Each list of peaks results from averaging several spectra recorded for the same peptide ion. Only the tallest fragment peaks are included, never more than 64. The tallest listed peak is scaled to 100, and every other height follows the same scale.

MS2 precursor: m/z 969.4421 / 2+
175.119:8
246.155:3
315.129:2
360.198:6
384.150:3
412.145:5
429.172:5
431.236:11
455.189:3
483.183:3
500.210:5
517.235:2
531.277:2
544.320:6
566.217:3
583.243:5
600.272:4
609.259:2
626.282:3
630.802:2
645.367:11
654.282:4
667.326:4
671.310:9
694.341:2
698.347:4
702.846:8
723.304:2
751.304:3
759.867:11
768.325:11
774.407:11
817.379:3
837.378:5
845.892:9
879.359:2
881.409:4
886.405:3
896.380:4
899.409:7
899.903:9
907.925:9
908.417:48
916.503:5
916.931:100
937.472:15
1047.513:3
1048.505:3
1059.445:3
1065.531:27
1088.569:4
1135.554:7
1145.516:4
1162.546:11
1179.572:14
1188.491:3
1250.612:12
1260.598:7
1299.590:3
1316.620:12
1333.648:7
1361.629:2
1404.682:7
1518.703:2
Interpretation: AAGDNAM(cam)ANQYETLANAR - 99%
Calculated mass: 1936.8697 Da; Explained intensity: 31%; Bonds covered: 14 of 17; From protein: Periplasmic trehalase (treA, P13482); Residues: 354-371; Order not fixed by the main ion series: A1-D4
Assigned peaks:
175.119,y1
246.155,y2
315.129,b4
360.198,y3
412.145,b5-NH3
429.172,b5
431.236,y4
483.183,b6-NH3
500.210,b6
544.320,y5
645.367,y6
774.407,y7
937.472,y8
1047.513,y9-H2O
1048.505,y9-NH3
1065.531,y9
1162.546,y10-NH3
1179.572,y10
1250.612,y11

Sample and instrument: The biological source of the sample is Escherichia coli. Fragmented using HCD.